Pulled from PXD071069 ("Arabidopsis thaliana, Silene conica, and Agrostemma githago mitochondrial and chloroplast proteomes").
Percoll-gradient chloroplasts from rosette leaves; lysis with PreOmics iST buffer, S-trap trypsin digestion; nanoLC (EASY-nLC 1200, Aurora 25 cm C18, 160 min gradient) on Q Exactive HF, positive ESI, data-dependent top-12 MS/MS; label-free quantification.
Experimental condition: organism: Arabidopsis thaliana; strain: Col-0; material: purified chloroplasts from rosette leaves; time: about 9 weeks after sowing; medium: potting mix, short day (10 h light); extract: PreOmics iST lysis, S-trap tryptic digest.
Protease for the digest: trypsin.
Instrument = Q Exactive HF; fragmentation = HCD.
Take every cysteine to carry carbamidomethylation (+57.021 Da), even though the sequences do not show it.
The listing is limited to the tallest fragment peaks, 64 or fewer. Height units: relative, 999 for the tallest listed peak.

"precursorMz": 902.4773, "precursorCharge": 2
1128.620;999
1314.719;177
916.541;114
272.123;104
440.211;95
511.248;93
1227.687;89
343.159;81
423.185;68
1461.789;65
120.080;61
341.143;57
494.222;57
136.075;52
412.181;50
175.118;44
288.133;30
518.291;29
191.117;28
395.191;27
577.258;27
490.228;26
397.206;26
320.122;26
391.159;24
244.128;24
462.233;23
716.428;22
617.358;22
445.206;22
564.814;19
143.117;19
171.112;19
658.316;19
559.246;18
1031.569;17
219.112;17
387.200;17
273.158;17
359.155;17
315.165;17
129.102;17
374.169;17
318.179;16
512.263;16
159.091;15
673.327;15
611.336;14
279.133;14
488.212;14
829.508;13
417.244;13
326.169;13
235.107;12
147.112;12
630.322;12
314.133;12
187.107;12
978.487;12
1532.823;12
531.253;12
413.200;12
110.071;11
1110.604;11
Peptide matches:
1. GDVAFSVPDSLVVTLER, firm
Mods: none | Molecular formula: C80H130N20O27 | Theoretical neutral mass: 1802.9414 Da | Explained intensity: 72% | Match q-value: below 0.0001 | Stretches of unproven order: G1-V3, L15-E16
Peak identities: y10 at 1128.62, y12 at 1314.72, y8 at 916.54, b3 at 272.12, y11 at 1227.69, b4 at 343.16, y13 at 1461.79, immonium F at 120.08, y1 at 175.12, y4 at 518.29, internal-AF-CO at 191.12, b6 at 577.26, b5 at 490.23, a3 at 244.13, a5 at 462.23, y6 at 716.43, y5 at 617.36, y10^2 at 564.81, internal-VA-CO at 143.12, internal-VA at 171.11, b7-H2O at 658.32, b6-H2O at 559.25, y9 at 1031.57, internal-AF at 219.11, a4 at 315.17, internal-VAF at 318.18, internal-PDSLVV at 611.34, y7 at 829.51, y3 at 417.24, internal-FS at 235.11, internal-SV at 187.11, y14 at 1532.82, internal-PDSL at 413.20, y10-H2O at 1110.60